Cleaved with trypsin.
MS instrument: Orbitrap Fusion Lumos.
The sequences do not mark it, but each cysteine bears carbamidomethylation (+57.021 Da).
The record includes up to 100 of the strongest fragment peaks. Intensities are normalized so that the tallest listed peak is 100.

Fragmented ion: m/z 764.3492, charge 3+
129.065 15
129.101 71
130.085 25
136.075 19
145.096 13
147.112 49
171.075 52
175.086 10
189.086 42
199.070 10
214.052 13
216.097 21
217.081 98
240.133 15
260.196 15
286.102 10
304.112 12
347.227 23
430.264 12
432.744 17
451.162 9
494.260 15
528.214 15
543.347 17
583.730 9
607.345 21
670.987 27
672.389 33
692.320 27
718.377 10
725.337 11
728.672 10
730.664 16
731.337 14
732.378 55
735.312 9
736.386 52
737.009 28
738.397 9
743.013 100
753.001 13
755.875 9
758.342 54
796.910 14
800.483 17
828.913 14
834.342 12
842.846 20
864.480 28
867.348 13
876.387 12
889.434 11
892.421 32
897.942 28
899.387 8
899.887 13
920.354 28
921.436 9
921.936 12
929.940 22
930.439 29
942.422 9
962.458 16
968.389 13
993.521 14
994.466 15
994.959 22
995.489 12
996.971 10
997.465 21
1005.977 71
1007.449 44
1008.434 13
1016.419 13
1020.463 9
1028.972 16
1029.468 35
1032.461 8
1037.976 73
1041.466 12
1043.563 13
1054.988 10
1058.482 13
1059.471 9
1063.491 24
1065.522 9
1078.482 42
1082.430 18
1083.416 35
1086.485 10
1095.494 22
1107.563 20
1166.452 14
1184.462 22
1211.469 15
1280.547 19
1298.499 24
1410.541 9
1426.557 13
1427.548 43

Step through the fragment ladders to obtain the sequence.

From precursor m/z 764.3492 and charge 3+, the neutral mass comes to 2290.026 Da.

We read the y series from the C-terminus, starting from water plus a proton (19.018):
y1 147.112: +128.094 = K
y2 260.196: +113.084 = L/I
y3 347.227: +87.031 = S
y4 494.260: +147.033 = M(+15.99)
y5 607.345: +113.085 = L/I
y6 736.386: +129.041 = E
y7 864.480: +128.094 = K
y8 993.521: +129.041 = E
y9 1107.563: +114.042 = N
Delta mass, final y ion to intact peptide (MH+): 1183.47 = a gap that this step does not resolve

b ladder (N-terminus first), start = proton (1.007):
b2 217.081: +216.074 = a mass that would fit D + T, or E + S
b3 304.112: +87.031 = S
b 920.354: +616.242 = a gap that this step does not resolve
b 1083.416: +163.062 = Y
b 1184.462: +101.046 = T
b 1298.499: +114.037 = N
b 1427.548: +129.049 = E

Result: <216.074>S<616.242>YTNEKELM[+15.9949]SLK, incomplete where a mass is shown. Read L as L or I.

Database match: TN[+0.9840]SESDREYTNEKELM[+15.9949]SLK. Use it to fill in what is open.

TN[+0.9840] weighs 216.075, for the gap of 216.074.
ESDRE weighs 616.245, for the gap of 616.242.
The whole peptide comes to 2290.027 Da, against 2290.026 measured.

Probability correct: 0.99
Fragment annotation: y1-H2O 129.101 | y1-NH3 130.085 | immonium Y 136.075 | y1 147.112 | a2 189.086 | b2-H2O 199.070 | int TN 216.097 | b2 217.081 | y2 260.196 | b3-H2O 286.102 | b3 304.112 | y3 347.227 | y4-CH4SO 430.264 | y7 2+ 432.744 | y4 494.260 | y5-CH4SO 543.347 | b10-H2O 2+ 583.730 | y5 607.345 | y6-CH4SO 672.389 | y17 3+ 692.320 | y6-H2O 718.377 | y18 3+ 730.664 | y6 736.386 | parent-CH4SO 3+ 743.013 | parent-H2O 3+ 758.342 | y13-CH4SO 2+ 796.910 | y7-CH4SO 800.483 | y13 2+ 828.913 | b14 2+ 842.846 | y7 864.480 | y15-CH4SO 2+ 897.942 | b15 2+ 899.387 | b15 2+ iso1 899.887 | b8 920.354 | y15-NH3 2+ 921.436 | y15-NH3 2+ iso1 921.936 | y15 2+ 929.940 | y15 2+ iso1 930.439 | y16-CH4SO 2+ 962.458 | y8 993.521 | y16 2+ 994.466 | y16 2+ iso1 994.959 | y17-CH4SO 2+ 1005.977 | b17 2+ 1016.419 | y17-H2O 2+ 1028.972 | y17-NH3 2+ 1029.468 | y17 2+ 1037.976 | y9-CH4SO 1043.563 | y18-CH4SO 2+ 1063.491 | b9 1083.416 | y18-H2O 2+ 1086.485 | y18 2+ 1095.494 | y9 1107.563 | b10-H2O 1166.452 | b10 1184.462 | b11 1298.499 | b12 1427.548